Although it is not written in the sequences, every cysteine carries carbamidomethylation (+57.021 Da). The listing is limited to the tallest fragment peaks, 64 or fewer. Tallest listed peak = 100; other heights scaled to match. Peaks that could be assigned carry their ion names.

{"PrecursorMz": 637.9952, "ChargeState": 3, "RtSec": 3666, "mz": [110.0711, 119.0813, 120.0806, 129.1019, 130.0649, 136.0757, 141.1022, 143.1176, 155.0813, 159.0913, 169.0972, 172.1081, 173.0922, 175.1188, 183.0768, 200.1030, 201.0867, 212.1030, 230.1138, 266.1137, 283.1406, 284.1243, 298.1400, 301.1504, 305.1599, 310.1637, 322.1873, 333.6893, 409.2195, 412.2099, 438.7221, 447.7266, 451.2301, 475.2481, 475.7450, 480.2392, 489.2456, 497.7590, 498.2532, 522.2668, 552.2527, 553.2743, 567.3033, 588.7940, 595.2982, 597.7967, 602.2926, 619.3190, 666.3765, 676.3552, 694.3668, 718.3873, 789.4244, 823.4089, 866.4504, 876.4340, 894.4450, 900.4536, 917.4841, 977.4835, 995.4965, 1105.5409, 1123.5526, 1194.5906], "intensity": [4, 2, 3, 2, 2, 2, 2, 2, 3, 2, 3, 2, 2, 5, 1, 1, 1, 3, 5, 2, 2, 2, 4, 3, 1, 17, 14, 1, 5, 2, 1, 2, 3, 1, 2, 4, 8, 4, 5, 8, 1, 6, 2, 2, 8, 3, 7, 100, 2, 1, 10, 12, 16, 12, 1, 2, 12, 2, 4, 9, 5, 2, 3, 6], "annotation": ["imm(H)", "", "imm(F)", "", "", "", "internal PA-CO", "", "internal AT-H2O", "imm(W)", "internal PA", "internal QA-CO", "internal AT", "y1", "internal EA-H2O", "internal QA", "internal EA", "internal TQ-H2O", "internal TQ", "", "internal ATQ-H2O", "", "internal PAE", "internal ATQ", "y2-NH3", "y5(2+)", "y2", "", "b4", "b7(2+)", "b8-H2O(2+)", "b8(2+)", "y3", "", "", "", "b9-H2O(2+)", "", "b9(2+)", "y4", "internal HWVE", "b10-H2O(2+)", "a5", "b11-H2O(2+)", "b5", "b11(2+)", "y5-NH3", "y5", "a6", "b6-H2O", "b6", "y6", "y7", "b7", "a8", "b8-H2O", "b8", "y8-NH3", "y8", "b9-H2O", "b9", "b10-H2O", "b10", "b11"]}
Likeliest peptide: GTIHWVEATQAVPAEFR
ID confidence: 99%
Close rivals: nothing close
Modifications: none; Cleavages seen: 13 of 16; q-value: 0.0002; Neutral mass: 1910.964 Da

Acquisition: Peptides were produced with trypsin as the protease. The measurements used Orbitrap Exploris 480 as the mass spectrometer and HCD for fragmentation.